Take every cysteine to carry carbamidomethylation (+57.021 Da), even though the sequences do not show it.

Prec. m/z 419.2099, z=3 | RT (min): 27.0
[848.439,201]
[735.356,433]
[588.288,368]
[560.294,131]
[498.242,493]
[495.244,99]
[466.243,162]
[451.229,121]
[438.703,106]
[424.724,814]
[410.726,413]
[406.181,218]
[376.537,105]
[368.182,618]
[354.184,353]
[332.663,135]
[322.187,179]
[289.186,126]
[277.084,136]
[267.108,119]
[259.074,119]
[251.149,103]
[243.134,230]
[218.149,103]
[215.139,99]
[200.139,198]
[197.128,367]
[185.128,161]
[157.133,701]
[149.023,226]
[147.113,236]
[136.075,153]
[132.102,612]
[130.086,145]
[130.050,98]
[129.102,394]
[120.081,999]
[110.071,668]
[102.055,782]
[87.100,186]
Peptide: ALHEHFLM(+15.99)EL
Certainty: 0.99
Next best: nothing close
PTMs: oxidation on M8
Formula: C57H86N14O16S
Theoretical neutral mass: 1254.6067 Da
Mass error: +0.9 ppm
Bonds covered: 8 of 9
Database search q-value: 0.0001
Protein: Beta-lactamase (RIL182_02965, C7GA96)
Protein positions: 296-305
Organism: Roseburia intestinalis
Observed mass: 1254.608 Da
Residues the ladder does not order: A1-L2
Fragment ions: 132.102: y1, 185.128: b2, 322.187: b3, 451.229: b4, 588.288: b5, 735.356: b6, 368.182: b6++, 848.439: b7, 424.724: b7++, 498.242: b8++, 243.134: y2-H2O, 157.133: a2, 560.294: a5, 251.149: int LH, 259.074: int M(+15.99)E-H2O, 267.108: int HE, 277.084: int M(+15.99)E, 102.055: imm E, 110.071: imm H, 120.081: imm F

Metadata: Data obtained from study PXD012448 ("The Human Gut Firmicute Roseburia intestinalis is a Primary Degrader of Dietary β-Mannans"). The sample derives from Roseburia intestinalis L1-82. Protease for the digest: trypsin. Instrument = Q Exactive; fragmentation = HCD.